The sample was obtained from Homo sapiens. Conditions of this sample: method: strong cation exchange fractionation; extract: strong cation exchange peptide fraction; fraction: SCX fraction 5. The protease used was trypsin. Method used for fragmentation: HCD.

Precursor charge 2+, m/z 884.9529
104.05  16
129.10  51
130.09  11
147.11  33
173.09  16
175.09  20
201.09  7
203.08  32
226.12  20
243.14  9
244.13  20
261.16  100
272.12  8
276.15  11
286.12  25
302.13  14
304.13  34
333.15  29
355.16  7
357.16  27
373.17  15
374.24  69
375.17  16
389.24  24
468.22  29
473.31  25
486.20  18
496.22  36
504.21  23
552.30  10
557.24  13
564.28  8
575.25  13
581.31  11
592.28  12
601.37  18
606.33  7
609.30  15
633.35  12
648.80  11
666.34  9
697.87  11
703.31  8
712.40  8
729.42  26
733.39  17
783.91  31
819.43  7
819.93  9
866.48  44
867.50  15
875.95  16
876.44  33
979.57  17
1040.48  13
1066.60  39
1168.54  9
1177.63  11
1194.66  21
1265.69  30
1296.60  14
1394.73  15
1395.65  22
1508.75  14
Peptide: MATAEAQSLHQQVLNK
Est. probability: 0.99
Modifications: none; Formula: C74H125N23O25S; Monoisotopic mass: 1767.8938 Da; Precursor error: -1.4 ppm; Backbone bonds with an ion: 15 of 15; Taxon: Homo sapiens; Order taken from the database: none
Assignments: 104.05 = M immonium; 129.10 = y1-H2O; 130.09 = y1-NH3; 147.11 = y1; 173.09 = int. AT; 175.09 = a2; 201.09 = int. AE; 203.08 = b2; 243.14 = y2-H2O; 244.13 = y2-NH3; 261.16 = y2; 272.12 = int. AEA; 286.12 = b3-H2O; 302.13 = int. TAE; 304.13 = b3; 357.16 = b4-H2O; 373.17 = int. ATAE; 374.24 = y3; 375.17 = b4; 473.31 = y4; 486.20 = b5-H2O; 504.21 = b5; 557.24 = b6-H2O; 575.25 = b6; 601.37 = y5; 633.35 = y11++; 648.80 = b12++; 697.87 = y12++; 703.31 = b7; 712.40 = y6-NH3; 729.42 = y6; 733.39 = y13++; 783.91 = y14++; 819.43 = y15++; 819.93 = y15++ 13C; 866.48 = y7; 875.95 = precursor-H2O++; 876.44 = precursor-NH3++; 979.57 = y8; 1040.48 = b10; 1066.60 = y9; 1168.54 = b11; 1177.63 = y10-NH3; 1194.66 = y10; 1265.69 = y11; 1296.60 = b12; 1394.73 = y12; 1395.65 = b13; 1508.75 = b14